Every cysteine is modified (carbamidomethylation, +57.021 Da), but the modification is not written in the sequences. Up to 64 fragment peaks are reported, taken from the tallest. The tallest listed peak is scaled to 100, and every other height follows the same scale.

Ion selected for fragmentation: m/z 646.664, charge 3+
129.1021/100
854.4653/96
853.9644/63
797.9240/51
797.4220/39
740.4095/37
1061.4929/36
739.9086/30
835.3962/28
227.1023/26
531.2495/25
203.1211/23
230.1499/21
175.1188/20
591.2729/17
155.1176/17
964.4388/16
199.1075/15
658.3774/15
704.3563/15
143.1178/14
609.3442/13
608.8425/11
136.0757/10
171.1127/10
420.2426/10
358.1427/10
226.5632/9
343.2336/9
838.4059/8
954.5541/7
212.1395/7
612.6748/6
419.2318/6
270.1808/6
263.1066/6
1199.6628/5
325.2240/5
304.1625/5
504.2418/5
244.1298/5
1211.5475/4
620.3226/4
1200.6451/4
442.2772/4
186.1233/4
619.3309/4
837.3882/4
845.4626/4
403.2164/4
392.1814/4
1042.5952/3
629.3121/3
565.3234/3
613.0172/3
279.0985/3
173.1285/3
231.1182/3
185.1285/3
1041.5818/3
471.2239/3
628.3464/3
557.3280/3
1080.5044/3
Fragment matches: 838.4059: y8, 1080.5044: y10 +NQ, 1211.5475: y11 +M, 171.1127: b2 +VA, 129.1021: y1-H2O, 186.1233: y2-H2O, 143.1178: a2, 230.1499: a3
Hits:
  VASIDKIMNQGSFQNTGK (90%)
Modified residues: none
Monoisotopic mass: 1936.9677 Da
Matched intensity: 17%
Bond coverage: 4 of 17
Organism: Fervidobacterium pennivorans
Another precursor seems to contribute: VMPEMLSAEER, 2+, precursor 646.30. Ions: 175.1188: y1, 231.1182: b2, 304.1625: y2, 504.2418: y4, 591.2729: y5, 704.3563: y6, 835.3962: y7, 964.4388: y8, 1061.4929: y9

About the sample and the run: The sample analysed here came from Fervidobacterium pennivorans DSM 9078. Recorded for this sample: strain: DSM 9078; genome: CP003260. Enzymatic digestion was performed using trypsin. Instrument for these spectra: Orbitrap Exploris 480.